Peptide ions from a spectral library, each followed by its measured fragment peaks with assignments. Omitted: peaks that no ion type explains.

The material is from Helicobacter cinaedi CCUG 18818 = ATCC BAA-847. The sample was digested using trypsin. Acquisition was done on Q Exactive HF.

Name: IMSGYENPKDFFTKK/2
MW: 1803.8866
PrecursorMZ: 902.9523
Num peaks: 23
104.05 10 Imm-M
129.10 99 y1-H2O
130.09 23 y1-NH3
136.08 38 Imm-Y
147.11 23 y1
217.14 94 a2
230.15 31 internal-TK
245.13 32 b2
275.21 29 y2
308.13 20 internal-SGY
376.26 21 y3
635.32 30 internal-PKDFF
670.40 36 y5
780.89 63 y13++
785.42 21 y6
846.41 36 y14++
893.95 25 parent-H2O++
1010.56 100 y8
1124.61 32 y9
1135.52 20 b10
1253.65 30 y10
1416.71 22 y11
1560.77 45 y13
Conf.: 99%

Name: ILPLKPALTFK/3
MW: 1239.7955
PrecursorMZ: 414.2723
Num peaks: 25
120.08 11 Imm-F
129.10 89 y1-H2O
130.09 13 y1-NH3
147.11 14 y1
157.13 6 internal-AL-CO
169.10 7 internal-PA
183.15 70 internal-LP-CO
185.13 9 internal-AL
199.18 71 a2
211.14 24 internal-LP
227.18 14 b2
242.19 9 internal-LK
282.18 15 internal-PAL
294.18 14 y2
338.88 6 y9+++
383.23 12 internal-PALT
395.23 18 y3
507.83 9 y9++
508.32 19 y4
579.35 5 y5
658.39 14 y6-H2O
676.40 100 y6
786.49 7 y7-H2O
804.50 27 y7
917.58 14 y8
Conf.: 99%

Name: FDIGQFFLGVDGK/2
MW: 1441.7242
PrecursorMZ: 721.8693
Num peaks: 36
101.07 8 Imm-Q
120.08 100 Imm-F
129.10 20 y1-H2O
147.11 12 y1
171.11 12 internal-IG
186.09 17 internal-GQ
201.12 21 internal-DI-CO
204.13 49 y2
229.12 11 internal-DI
235.11 47 a2
263.10 82 b2
267.15 10 internal-FF-CO
286.14 9 internal-DIG
295.15 13 internal-FF
299.17 20 internal-IGQ
301.15 11 y3-H2O
318.18 10 internal-FLG
319.16 60 y3
333.15 22 internal-GQF
376.18 9 b3
385.21 11 internal-LGVD
418.23 17 y4
457.24 8 y5-H2O
475.25 94 y5
480.22 9 internal-GQFF
561.26 9 b5
570.33 6 y6-H2O
588.34 56 y6
735.40 49 y7
882.47 59 y8
992.51 6 y9-H2O
993.51 10 y9-NH3
1010.52 9 y9
1050.52 9 y10-NH3
1067.55 73 y10
1180.63 15 y11
Conf.: 99%

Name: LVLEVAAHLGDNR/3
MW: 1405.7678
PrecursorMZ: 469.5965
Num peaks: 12
102.06 22 Imm-E
110.07 52 Imm-H
185.16 100 a2
213.16 33 b2
289.16 70 y2
356.18 17 y6++
461.21 28 y4
574.30 39 y5
711.35 23 y6
782.39 17 y7
853.42 16 y8
952.49 21 y9
Conf.: 99%

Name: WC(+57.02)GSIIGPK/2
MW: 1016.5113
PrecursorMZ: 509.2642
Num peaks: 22
129.10 7 y1-H2O
130.09 4 y1-NH3
147.11 9 y1
155.08 4 internal-GP
159.09 100 Imm-W
226.16 6 y2-H2O
240.13 6 internal-GSI-H2O
244.17 22 y2
258.15 3 internal-GSI
287.08 3 internal-C(+57.02)GS-H2O
301.19 62 y3
305.09 5 internal-C(+57.02)GS
319.13 6 a2
327.20 6 y7-H2O++
347.12 5 b2
414.27 30 y4
418.18 3 internal-C(+57.02)GSI
527.35 6 y5
614.39 11 y6
671.41 56 y7
814.42 9 y8-NH3
831.44 56 y8
Conf.: 99%

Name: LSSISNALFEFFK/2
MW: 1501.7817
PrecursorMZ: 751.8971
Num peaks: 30
120.08 20 Imm-F
129.10 16 y1-H2O
130.09 14 y1-NH3
147.11 21 y1
173.13 89 a2
183.11 33 b2-H2O
201.12 44 b2
202.08 10 internal-SN
270.14 87 b3-H2O
273.12 21 internal-SNA
277.12 18 internal-FE
288.16 19 b3
294.18 32 y2
299.17 7 internal-NAL
383.23 7 b4-H2O
386.20 11 internal-ISNA
390.20 8 internal-LFE
424.19 14 internal-FEF
441.25 49 y3
537.27 7 internal-LFEF
552.28 8 y4-H2O
570.29 33 y4
717.36 50 y5
830.45 36 y6
901.48 33 y7
1015.52 27 y8
1085.53 10 y9-NH3
1102.56 100 y9
1215.63 12 y10
1302.67 22 y11
Conf.: 99%